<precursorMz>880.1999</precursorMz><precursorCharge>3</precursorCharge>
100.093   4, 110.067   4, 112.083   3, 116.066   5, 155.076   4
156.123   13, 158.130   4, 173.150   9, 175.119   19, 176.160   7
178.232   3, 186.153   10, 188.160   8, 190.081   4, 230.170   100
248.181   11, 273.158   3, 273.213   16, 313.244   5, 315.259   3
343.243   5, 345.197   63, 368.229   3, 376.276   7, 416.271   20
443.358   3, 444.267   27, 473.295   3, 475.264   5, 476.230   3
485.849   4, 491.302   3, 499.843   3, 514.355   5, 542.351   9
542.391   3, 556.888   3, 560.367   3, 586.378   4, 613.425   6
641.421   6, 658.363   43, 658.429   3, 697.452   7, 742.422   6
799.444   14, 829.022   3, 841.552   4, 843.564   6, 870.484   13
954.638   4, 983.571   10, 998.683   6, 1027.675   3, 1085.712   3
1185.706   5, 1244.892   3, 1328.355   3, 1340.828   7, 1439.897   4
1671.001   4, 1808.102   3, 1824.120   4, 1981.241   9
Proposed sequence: [TMT6plex]-DVVDPSK[TMT6plex]VK[TMT6plex]IAGPGLGSGVR (99%)
Modified residues: a TMT 6/10/11-plex tag on the N-terminus, a TMT 6/10/11-plex tag on K7 and a TMT 6/10/11-plex tag on K9 | Calculated monoisotopic mass: 2637.5786 Da | Matched intensity: 62% | Cleavages seen: 11 of 19 | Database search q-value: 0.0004 | Protein's organism: Homo sapiens | Precursor neutral mass: 2637.578 Da | Order taken from the database: V3-D4, P5-K7, P13-L15, G16-V19
Annotated peaks: y1 at 175.119, y5 at 475.264, y8 at 742.422, y9 at 799.444, y10 at 870.484, y11 at 983.571, y12 at 1340.828, y13 at 1439.897, y16 at 1981.241, b1 at 345.197, b2 at 444.267, b4 at 658.363, a2 at 416.271, int. PSK[TMT6plex] at 542.351, int. K[TMT6plex]IA at 542.391, int. PSK[TMT6plex]V at 641.421, int. PSK[TMT6plex]VK[TMT6plex] at 998.683, cleaved tag at 230.170

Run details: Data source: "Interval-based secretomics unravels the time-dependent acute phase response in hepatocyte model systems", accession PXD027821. Organism of origin: Homo sapiens. The sample: material: secretome (cell culture supernatant). Enzymatic digestion was performed using trypsin. Spectrometer: Q Exactive.